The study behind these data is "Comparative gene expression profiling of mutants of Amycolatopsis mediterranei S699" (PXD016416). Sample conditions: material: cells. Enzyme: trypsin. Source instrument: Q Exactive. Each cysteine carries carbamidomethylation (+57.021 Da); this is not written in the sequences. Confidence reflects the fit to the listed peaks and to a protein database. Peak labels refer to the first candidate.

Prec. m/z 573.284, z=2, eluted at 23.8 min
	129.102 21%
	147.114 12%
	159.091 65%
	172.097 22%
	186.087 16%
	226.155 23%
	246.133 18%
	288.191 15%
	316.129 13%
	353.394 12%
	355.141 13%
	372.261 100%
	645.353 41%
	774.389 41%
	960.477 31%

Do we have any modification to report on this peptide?
None to report.

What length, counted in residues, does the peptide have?
Peptide length = 10 residues.

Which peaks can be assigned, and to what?
147.114 y1 +K, 372.261 y3 +PK, 645.353 y6 +TGD, 774.389 y7 +E, 960.477 y8 +W, 186.087 b2 +AN, 129.102 y1-H2O, 355.141 b3-NH3, 226.155 internal PK, 316.129 internal WE, 159.091 Imm-W

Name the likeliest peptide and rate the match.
{"ANWETGDPKK": "99%"}

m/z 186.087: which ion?
The signal at m/z 186.087 corresponds to b2, namely the first 2 residues (AN), charge 1+.

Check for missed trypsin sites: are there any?
The count is 1, after K9.

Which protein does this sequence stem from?
ATP synthase subunit alpha (atpA, A0A9R0P570), residues 191 to 200.